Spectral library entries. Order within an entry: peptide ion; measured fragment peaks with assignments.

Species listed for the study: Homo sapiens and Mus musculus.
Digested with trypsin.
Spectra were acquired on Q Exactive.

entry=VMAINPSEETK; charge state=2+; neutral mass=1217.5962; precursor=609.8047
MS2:
[143.118, 100], [171.113, 58], [203.121, 49] a2, [231.116, 38] b2, [918.498, 38],
[690.330, 36] y6, [1047.542, 36], [345.224, 31], [988.495, 31] y9, [155.118, 29],
[355.070, 28], [717.425, 27], [302.153, 26] b3, [129.102, 25] y1-18, [86.097, 23] imm. L/I,
[104.053, 21] imm. M, [175.119, 20], [630.393, 18], [226.082, 17], [529.346, 17],
[804.362, 17], [804.465, 15], [616.345, 15], [1030.521, 13], [917.458, 12] y8,
[458.308, 12], [102.055, 11] imm. E, [132.077, 11], [157.134, 11], [87.056, 11] imm. N,
[243.109, 10], [147.113, 10] y1, [244.092, 10], [101.071, 10], [524.269, 9],
[715.411, 9], [233.095, 8], [300.155, 8], [261.091, 8], [88.040, 8]
//
Estimated probability: 0.99

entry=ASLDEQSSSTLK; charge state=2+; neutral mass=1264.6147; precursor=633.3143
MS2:
[994.468, 100] y9, [175.119, 78], [129.102, 78] y1-18, [110.072, 77], [356.185, 72],
[278.153, 52], [622.340, 50] y6, [147.113, 43] y1, [879.443, 42] y8, [243.133, 42],
[159.076, 41] b2, [750.398, 40] y7, [254.150, 32] b3-18, [615.360, 32], [173.129, 30],
[391.237, 26], [201.123, 24], [860.457, 24], [343.207, 24], [229.118, 23],
[252.109, 23], [131.081, 23] a2, [728.364, 21], [373.219, 21], [1127.613, 18],
[624.329, 18], [616.348, 17], [130.086, 17] y1-17, [356.225, 16], [861.429, 16] y8-18,
[541.792, 16], [101.071, 15] imm. Q, [1107.546, 15] y10, [624.840, 15], [1023.517, 14],
[185.128, 14], [535.306, 14] y5, [316.152, 13] internal SLD, [255.145, 12], [340.206, 12]
//
Estimated probability: 0.99